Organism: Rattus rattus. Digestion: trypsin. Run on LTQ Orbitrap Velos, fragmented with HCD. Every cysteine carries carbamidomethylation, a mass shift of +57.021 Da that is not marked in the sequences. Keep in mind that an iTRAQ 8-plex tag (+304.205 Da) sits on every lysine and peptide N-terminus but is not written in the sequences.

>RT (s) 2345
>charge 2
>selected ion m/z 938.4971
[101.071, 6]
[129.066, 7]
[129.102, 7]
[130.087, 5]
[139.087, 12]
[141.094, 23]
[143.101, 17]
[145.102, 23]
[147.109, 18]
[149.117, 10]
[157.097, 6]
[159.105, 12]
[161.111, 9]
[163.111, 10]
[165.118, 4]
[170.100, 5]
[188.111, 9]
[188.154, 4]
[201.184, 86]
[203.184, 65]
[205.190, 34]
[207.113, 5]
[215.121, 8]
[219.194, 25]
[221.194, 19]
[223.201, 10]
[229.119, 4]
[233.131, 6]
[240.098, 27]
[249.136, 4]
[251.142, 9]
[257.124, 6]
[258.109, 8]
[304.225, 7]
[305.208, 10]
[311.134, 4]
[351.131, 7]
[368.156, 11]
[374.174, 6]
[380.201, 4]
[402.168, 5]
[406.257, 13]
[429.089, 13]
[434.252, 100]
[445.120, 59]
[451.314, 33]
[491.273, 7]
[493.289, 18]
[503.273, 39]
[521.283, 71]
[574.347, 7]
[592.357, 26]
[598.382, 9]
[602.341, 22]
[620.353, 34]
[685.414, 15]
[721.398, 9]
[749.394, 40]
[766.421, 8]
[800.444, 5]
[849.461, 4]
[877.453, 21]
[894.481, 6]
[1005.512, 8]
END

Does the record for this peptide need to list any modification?
No modifications to list.

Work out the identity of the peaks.
451.314 is y1+ +K, 598.382 is y2+ +F, 685.414 is y3+ +S, 800.444 is y4+ +D, 434.252 is b1+ +E, 521.283 is b2+ +S, 620.353 is b3+ +V, 749.394 is b4+ +E, 877.453 is b5+ +Q, 1005.512 is b6+ +Q, 491.273 is y6-H2O++, 503.273 is b2-H2O+, 602.341 is b3-H2O+, 406.257 is a1+, 493.289 is a2+, 592.357 is a3+, 721.398 is a4+, 849.461 is a5+, 229.119 is int(VE), 240.098 is int(EQ-H2O), 257.124 is int(QQ), 258.109 is int(EQ), 101.071 is Q immonium, 305.208 is whole tag

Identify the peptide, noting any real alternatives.
ESVEQQADSFK (confidence 99%)

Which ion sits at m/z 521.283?
The ion b2+ gives the peak at m/z 521.283; it corresponds to the first 2 residues (ES), charge 1+.

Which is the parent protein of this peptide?
Dynamin-like GTPase OPA1, mitochondrial (Opa1, Q2TA68, Rattus norvegicus), residues 558 to 568.

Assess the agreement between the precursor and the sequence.
The calculated m/z equals 938.4990; accordingly, the error equals -2.1 ppm.

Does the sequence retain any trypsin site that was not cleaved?
No, none.